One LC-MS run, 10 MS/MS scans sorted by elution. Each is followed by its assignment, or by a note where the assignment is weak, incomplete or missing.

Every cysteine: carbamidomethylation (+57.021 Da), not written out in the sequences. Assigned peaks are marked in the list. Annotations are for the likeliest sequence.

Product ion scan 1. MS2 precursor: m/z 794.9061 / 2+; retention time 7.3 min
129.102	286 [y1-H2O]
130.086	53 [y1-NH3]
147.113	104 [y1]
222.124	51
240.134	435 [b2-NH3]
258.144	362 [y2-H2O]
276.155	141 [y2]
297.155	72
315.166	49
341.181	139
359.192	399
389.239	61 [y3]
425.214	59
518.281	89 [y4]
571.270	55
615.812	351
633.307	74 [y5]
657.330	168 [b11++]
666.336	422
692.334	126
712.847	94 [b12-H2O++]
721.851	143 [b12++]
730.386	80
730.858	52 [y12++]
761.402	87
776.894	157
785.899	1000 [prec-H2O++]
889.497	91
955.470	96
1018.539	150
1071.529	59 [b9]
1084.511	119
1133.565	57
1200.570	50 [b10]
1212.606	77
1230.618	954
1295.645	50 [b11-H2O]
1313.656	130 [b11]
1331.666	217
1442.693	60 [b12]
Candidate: KQQEETLVDEIEK
Conf.: 95%
Monoisotopic mass: 1587.7992 Da; Explained intensity: 47%; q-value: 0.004; Measured neutral mass: 1587.798 Da

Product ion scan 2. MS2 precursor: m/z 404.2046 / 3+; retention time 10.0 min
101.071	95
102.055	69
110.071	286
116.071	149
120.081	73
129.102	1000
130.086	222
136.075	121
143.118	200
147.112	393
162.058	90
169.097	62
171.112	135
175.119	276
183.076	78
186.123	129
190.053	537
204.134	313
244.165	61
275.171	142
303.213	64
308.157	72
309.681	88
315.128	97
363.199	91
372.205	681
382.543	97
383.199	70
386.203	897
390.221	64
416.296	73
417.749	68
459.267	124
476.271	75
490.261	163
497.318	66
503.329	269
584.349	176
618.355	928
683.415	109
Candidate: no reliable match
Measured neutral mass: 1209.592 Da

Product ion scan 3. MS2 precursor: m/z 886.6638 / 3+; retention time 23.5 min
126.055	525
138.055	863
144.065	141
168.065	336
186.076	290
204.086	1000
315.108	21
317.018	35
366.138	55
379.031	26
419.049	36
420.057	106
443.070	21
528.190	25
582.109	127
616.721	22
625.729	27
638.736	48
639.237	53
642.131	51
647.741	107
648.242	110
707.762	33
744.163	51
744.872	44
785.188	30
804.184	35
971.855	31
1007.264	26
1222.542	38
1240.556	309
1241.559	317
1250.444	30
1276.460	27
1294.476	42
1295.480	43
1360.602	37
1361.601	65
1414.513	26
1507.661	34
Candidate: unidentified
Measured neutral mass: 2656.970 Da

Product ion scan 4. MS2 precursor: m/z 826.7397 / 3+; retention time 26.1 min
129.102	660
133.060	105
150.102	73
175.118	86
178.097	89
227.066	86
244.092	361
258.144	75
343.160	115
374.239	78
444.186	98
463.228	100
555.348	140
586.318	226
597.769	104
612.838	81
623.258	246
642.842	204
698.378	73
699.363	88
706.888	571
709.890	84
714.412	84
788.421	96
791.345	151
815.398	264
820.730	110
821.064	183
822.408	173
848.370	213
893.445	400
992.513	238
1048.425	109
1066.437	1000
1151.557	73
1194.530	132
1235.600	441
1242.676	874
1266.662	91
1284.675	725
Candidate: unidentified
Measured neutral mass: 2477.197 Da

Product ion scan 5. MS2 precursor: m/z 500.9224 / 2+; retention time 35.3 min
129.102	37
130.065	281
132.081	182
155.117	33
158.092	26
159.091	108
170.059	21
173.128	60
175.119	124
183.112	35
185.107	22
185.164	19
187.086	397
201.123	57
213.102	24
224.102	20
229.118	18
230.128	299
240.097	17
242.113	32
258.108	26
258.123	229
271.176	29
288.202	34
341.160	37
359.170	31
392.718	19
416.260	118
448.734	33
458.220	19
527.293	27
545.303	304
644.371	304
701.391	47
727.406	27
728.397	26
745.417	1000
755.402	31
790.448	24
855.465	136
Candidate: no reliable match
Measured neutral mass: 999.830 Da
Part of the spectrum fits: AWTVEQLR (2+, m/z 501.77): 175.12 (y1), 258.12 (b2), 288.20 (y2), 359.17 (b3), 416.26 (y3), 545.30 (y4), 644.37 (y5), 745.42 (y6)

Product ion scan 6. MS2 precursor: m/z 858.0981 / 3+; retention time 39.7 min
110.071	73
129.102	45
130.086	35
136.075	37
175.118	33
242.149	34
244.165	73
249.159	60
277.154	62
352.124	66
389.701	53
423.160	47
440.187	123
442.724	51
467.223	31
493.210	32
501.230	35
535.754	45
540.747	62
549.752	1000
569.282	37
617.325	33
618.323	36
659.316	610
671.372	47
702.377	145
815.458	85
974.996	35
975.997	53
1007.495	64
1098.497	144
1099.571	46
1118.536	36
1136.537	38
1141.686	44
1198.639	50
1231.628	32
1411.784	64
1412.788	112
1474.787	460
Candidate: no reliable match
Measured neutral mass: 2571.272 Da

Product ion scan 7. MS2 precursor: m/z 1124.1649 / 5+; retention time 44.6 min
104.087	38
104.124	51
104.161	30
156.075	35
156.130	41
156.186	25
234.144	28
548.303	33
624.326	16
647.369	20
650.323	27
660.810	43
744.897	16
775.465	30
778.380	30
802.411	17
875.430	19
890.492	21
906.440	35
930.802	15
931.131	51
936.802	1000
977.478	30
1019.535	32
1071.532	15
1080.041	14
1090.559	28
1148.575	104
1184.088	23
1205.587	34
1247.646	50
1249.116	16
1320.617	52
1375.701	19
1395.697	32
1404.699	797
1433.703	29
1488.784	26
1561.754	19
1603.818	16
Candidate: none found
Measured neutral mass: 5615.788 Da

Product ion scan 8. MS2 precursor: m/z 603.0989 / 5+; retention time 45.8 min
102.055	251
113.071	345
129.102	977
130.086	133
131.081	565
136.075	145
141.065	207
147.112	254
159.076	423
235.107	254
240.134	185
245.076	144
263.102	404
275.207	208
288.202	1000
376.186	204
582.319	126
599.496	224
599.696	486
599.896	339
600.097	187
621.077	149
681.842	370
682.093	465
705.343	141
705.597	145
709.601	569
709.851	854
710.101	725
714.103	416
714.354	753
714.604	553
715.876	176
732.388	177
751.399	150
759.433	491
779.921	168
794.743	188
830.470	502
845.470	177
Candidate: unidentified
Measured neutral mass: 3010.458 Da

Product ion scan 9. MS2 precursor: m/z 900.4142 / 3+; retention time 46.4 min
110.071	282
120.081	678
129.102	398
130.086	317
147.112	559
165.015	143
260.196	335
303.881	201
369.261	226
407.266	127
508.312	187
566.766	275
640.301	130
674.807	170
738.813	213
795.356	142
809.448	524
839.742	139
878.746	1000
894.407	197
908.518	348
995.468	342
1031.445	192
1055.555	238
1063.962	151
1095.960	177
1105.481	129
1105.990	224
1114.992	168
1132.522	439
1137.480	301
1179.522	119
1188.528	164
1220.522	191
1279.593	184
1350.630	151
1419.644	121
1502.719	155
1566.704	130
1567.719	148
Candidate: unassigned
Measured neutral mass: 2698.221 Da

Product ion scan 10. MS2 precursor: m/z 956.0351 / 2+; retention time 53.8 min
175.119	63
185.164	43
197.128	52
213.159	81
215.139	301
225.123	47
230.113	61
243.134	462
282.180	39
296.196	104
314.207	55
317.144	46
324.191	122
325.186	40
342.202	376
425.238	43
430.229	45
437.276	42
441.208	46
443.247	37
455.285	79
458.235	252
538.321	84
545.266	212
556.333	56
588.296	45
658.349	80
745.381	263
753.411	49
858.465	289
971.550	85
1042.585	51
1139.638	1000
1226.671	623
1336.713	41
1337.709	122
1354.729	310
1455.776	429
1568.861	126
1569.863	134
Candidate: unidentified
Measured neutral mass: 1910.056 Da

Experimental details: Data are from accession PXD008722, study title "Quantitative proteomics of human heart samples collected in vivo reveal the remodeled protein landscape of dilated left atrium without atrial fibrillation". The biological source of the sample is Homo sapiens. Sample conditions: material: right atrium biopsy; clinical group: mitral valve regurgitation; fraction: 2. Cleaved with trypsin. MS2 spectra: HCD, acquired on Q Exactive.